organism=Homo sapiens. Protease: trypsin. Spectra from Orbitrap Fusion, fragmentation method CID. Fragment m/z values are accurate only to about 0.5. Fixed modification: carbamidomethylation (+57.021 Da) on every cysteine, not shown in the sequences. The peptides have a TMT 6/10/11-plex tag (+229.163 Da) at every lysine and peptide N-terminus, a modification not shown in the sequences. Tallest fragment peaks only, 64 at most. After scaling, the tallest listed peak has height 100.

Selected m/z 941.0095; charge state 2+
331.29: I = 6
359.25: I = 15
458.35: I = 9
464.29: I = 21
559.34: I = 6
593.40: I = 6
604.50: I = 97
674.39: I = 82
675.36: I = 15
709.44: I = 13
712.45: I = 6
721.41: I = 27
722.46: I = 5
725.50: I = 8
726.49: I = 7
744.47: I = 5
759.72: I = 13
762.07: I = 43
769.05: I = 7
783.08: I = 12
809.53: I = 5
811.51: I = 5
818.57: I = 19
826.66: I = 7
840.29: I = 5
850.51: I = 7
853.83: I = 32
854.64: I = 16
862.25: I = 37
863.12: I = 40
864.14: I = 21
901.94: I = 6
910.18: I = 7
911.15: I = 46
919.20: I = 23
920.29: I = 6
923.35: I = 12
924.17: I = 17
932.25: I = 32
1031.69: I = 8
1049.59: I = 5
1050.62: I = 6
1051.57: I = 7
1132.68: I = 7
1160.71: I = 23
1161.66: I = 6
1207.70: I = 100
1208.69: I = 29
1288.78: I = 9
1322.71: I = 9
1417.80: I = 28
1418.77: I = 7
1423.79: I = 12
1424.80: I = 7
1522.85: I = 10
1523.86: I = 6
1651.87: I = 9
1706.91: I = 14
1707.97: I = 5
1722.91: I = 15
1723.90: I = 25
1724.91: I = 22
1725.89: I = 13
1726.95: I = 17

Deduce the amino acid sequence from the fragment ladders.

The precursor ion (m/z 941.0095, charge 2+) has a neutral mass of 1880.004 Da.

We read the y series from the C-terminus, starting from water plus a proton (19.018):
y? 464.29: +445.27 = residues not identified by this step
y? 593.40: +129.11 = E
y? 721.41: +128.01 = Q
y? 850.51: +129.10 = E
y? 1207.70: +357.19 = K(+229.16)
y? 1322.71: +115.01 = D
y? 1423.79: +101.08 = T
y? 1522.85: +99.06 = V
Mass difference, last y ion to MH+: 358.16 = E with the terminal +229.16

Beginning at a proton (1.007), read the b ions from the N-terminus:
b1 359.25: +358.24 = E with the terminal +229.16
b2 458.35: +99.10 = V
b3 559.34: +100.99 = T
b4 674.39: +115.05 = D
b5 1031.69: +357.30 = K(+229.16)
b6 1160.71: +129.02 = E
b7 1288.78: +128.07 = Q
b8 1417.80: +129.02 = E
b? 1706.91: +289.11 = possibly C(+57.02) + E (order not shown)
Delta (MH+ - H2O - last b): 156.09 = R

From these steps alone: EVTDKEQE<289.11>R.

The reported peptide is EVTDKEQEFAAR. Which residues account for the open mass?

FAA weighs 289.143, for the gap of 289.11.
Its calculated mass is 1880.005 Da, and the precursor gives 1880.004.

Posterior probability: 0.99
Ions assigned: 331.29 = a1 | 359.25 = b1 | 458.35 = b2 | 464.29 = y4 | 559.34 = b3 | 593.40 = y5 | 604.50 = y8 2+ | 674.39 = b4 | 675.36 = b4 M+1 | 709.44 = b8 2+ | 712.45 = y10 2+ | 721.41 = y6 | 722.46 = y6 M+1 | 762.07 = y11 2+ | 783.08 = b9 2+ | 818.57 = b10 2+ | 850.51 = y7 | 932.25 = parent-H2O 2+ | 1031.69 = b5 | 1132.68 = a6 | 1160.71 = b6 | 1161.66 = b6 M+1 | 1207.70 = y8 | 1208.69 = y8 M+1 | 1288.78 = b7 | 1322.71 = y9 | 1417.80 = b8 | 1418.77 = b8 M+1 | 1423.79 = y10 | 1424.80 = y10 M+1 | 1522.85 = y11 | 1523.86 = y11 M+1 | 1706.91 = b11 | 1707.97 = b11 M+1